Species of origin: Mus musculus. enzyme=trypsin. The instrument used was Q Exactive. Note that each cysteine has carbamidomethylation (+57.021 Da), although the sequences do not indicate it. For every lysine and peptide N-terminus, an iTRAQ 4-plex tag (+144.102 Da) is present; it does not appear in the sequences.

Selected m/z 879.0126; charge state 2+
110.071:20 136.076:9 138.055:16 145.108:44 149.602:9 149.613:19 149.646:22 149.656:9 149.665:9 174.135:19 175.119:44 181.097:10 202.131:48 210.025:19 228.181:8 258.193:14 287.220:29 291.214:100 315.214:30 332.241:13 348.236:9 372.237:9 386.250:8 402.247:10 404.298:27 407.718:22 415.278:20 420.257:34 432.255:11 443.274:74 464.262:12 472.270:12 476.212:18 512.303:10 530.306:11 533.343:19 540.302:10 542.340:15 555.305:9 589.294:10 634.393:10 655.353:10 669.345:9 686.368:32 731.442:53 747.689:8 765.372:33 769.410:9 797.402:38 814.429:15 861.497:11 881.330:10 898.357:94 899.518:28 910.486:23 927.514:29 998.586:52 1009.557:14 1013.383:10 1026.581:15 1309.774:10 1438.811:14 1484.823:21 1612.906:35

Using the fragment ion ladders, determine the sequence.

Converting the precursor at m/z 879.0126 (2+) to neutral mass gives 1756.011 Da.

Beginning at water plus a proton (19.018), read the y ions from the C-terminus:
y1 291.214: +272.196 = K(+144.10)
y2 420.257: +129.043 = E
y3 533.343: +113.086 = L/I
y4 634.393: +101.050 = T
y5 731.442: +97.049 = P
What is left from the last y ion to MH+: 1025.58 = a stretch that the mass alone does not identify

b-ion series, N-terminus onward, starting at 1.007 (a proton):
b? 686.368: +685.361 = a stretch that the mass alone does not identify
b? 814.429: +128.061 = Q
b? 927.514: +113.085 = L/I
b? 1026.581: +99.067 = V

From these steps alone: <gap 685.361>QLVPTLEK. L stands for leucine or isoleucine, which have the same mass.

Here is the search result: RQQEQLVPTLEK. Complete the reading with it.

Gap 685.361 -> [+144.1021]-RQQE (685.363)
Calculated mass 1756.009 Da; observed 1756.011 Da.

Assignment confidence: confident, 99%
Ions assigned: {"y1": 291.214, "y5": 731.442, "a7": 998.586, "whole tag": 145.108, "b5-NH3": 797.402, "y2": 420.257, "b4": 686.368, "b6": 927.514, "a6": 899.518, "b6-NH3": 910.486, "y3": 533.343, "b5": 814.429, "b7": 1026.581, "y11-H2O": 1438.811, "b7-NH3": 1009.557, "b6++": 464.262, "b3-NH3": 540.302, "y2-H2O": 402.247, "y4": 634.393, "b4-NH3": 669.345}